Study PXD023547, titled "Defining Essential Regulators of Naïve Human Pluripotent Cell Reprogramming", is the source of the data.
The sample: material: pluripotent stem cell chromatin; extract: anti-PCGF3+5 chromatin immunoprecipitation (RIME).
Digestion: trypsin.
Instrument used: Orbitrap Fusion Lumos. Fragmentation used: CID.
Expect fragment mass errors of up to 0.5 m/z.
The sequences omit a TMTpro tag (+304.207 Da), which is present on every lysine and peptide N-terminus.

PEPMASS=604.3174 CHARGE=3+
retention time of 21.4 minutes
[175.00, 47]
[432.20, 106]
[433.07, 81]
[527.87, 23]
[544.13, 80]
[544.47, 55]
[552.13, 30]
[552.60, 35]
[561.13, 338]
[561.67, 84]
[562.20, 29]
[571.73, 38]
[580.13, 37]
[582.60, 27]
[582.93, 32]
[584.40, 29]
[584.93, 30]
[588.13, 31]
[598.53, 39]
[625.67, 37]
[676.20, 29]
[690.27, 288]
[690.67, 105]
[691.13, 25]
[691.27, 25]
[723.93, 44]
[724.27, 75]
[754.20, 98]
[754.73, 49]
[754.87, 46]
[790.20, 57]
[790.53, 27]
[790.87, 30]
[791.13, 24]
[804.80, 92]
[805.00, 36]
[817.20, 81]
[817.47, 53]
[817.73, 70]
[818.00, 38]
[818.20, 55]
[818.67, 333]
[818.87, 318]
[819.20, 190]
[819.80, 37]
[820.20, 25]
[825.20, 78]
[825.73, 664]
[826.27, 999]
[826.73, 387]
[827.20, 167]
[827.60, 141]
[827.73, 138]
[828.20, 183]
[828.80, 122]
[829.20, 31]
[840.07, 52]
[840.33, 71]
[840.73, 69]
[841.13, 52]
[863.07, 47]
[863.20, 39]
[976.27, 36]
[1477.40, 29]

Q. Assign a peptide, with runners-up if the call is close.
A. QQEQLRYEQER, 99%

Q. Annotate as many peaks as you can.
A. 175.00 [y1] | 432.20 [y3] | 561.67 [y8^2+] | 598.53 [parent-18^3+] | 690.67 [b8^2+] | 724.27 [y5] | 754.20 [b9^2+] | 818.87 [b10^2+]

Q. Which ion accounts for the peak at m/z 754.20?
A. The ion observed at m/z 754.20 is b9^2+. It represents the first 9 residues (QQEQLRYEQ), charge 2+.

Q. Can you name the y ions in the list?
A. y1, y3, y5 and y8.